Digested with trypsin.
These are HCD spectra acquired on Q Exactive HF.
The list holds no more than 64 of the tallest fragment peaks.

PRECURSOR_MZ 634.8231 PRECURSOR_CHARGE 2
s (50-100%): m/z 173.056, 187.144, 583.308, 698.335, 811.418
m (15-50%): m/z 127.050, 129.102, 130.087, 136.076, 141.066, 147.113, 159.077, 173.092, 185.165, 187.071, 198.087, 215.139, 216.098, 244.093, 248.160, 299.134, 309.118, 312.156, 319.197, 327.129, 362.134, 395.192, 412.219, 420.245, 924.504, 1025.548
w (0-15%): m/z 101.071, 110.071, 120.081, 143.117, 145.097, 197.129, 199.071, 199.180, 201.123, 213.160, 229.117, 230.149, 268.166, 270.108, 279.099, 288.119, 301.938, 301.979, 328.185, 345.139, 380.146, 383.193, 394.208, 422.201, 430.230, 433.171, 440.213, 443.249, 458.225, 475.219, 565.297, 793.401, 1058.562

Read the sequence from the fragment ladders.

At charge 2+, a precursor m/z of 634.8231 gives a neutral mass of 1267.632 Da.

Here is the y series, read from the C-terminus and starting from water plus a proton (19.018):
y1 147.113: +128.095 = K
y2 248.160: +101.047 = T
y3 319.197: +71.037 = A
y4 420.245: +101.048 = T
y5 583.308: +163.063 = Y
y6 698.335: +115.027 = D
y7 811.418: +113.083 = L/I
y8 924.504: +113.086 = L/I
y9 1025.548: +101.044 = T
Mass difference, last y ion to MH+: 243.09 = a mass that would fit D + Q, or E + N, or G + W

b ions read from the N-terminal end; the starting point is a proton (1.007):
b2 173.056: +172.049 = a mass that would fit D + G
b3 244.093: +71.037 = A
b4 345.139: +101.046 = T
b5 458.225: +113.086 = L/I

Result: (172.049 Da)ATLLDYTATK, incomplete where a mass is shown. Any L could be I.

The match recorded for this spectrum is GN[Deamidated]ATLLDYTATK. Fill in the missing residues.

- GN[Deamidated]: calculated 172.048, observed 172.049
Its calculated mass is 1267.630 Da, and the precursor gives 1267.632.

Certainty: almost certain, 98%
Identified fragments:
| m/z | ion |
|---|---|
| 129.102 | y1-H2O |
| 130.087 | y1-NH3 |
| 136.076 | imm Y |
| 145.097 | internal AT-CO |
| 147.113 | y1 |
| 159.077 | internal N[Deamidated]A-CO |
| 173.056 | b2 |
| 173.092 | internal AT |
| 187.071 | internal N[Deamidated]A |
| 187.144 | internal TL-CO |
| 197.129 | internal TL-H2O |
| 201.123 | internal LD-CO |
| 215.139 | internal TL |
| 216.098 | a3 |
| 229.117 | internal LD |
| 230.149 | y2-H2O |
| 244.093 | b3 |
| 248.160 | y2 |
| 270.108 | internal N[Deamidated]AT-H2O |
| 279.099 | internal DY |
| 288.119 | internal N[Deamidated]AT |
| 319.197 | y3 |
| 327.129 | b4-H2O |
| 345.139 | b4 |
| 362.134 | internal DYT-H2O |
| 380.146 | internal DYT |
| 420.245 | y4 |
| 430.230 | a5 |
| 440.213 | b5-H2O |
| 443.249 | internal TLLD |
| 458.225 | b5 |
| 565.297 | y5-H2O |
| 583.308 | y5 |
| 698.335 | y6 |
| 793.401 | y7-H2O |
| 811.418 | y7 |
| 924.504 | y8 |
| 1025.548 | y9 |